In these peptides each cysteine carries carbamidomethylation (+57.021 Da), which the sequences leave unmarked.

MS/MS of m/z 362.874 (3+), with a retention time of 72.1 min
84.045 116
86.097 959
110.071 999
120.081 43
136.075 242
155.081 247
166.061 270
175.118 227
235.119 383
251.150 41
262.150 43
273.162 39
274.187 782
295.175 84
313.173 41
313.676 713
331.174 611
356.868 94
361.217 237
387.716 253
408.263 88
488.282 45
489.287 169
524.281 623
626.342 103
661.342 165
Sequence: QAIIHYVSR
Probability: 0.99
Mods: none | Formula: C49H79N15O13 | Monoisotopic mass: 1085.5982 Da | Explained intensity: 63% | Cleavages seen: 6 of 8 | Protein match: DNA ligase (ligA, Q88F25) | Position in protein: 448-456 | Protein's organism: Pseudomonas putida | Order not shown by the fragments: Q1-I3
Fragment annotation:
- imm(Q-NH3), 84.045
- imm(L/I), 86.097
- imm(H), 110.071
- imm(Y), 136.075
- y1, 175.118
- internal-IH, 251.150
- y2, 262.150
- b5-H2O++, 273.162
- b3-H2O, 295.175
- y5++, 331.174
- parent-H2O+++, 356.868
- y3, 361.217
- y6++, 387.716
- b4-H2O, 408.263
- y4, 524.281
- y5, 661.342

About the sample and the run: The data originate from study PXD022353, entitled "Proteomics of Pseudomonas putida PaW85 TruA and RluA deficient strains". In terms of species, the sample is from Pseudomonas putida KT2440. Recorded for this sample: strain: PaW85 (KT2440 isogenic); material: whole cells; genotype: truA deletion; medium: M9 glucose + casamino acids; time: mid-log phase. The enzyme used for digestion was trypsin. Mass spectrometer used: LTQ Orbitrap XL.